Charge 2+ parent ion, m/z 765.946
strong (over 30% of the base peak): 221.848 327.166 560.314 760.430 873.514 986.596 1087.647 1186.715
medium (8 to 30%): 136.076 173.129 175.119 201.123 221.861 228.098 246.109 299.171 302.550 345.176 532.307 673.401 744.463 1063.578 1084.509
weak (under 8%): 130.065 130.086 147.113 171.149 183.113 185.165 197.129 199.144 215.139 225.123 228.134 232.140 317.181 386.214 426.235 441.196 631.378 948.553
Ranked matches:
1) SGTVVTLLSLGTGGIR - very high, 99%
Modifications: none; Monoisotopic mass: 1529.8777 Da; Intensity explained: 67%; Bonds covered: 9 of 15; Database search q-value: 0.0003; Protein: Single-stranded DNA-binding protein, mitochondrial (KK1_001862, A0A151SLF2); Location: 89-104; Taxon: Cajanus cajan
Peak assignments:
y11	1087.65
y9	873.51
y8	760.43
y12	1186.72
y6	560.31
y10	986.60
b4-H2O	327.17
b3-H2O	228.10
y1	175.12
int. TV-CO	173.13
b4	345.18
b3	246.11
y7	673.40
int. TV	201.12
b5-H2O	426.24
int. VV-CO	171.15
int. TL-H2O	197.13
int. GGI	228.13
int. TL	215.14
int. VV	199.14
a4	317.18
int. TV-H2O	183.11

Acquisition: Sampled organism(s): Cajanus cajan. Conditions of this sample: material: leaf. Enzyme used for proteolysis: trypsin. The spectra were recorded on Q Exactive HF.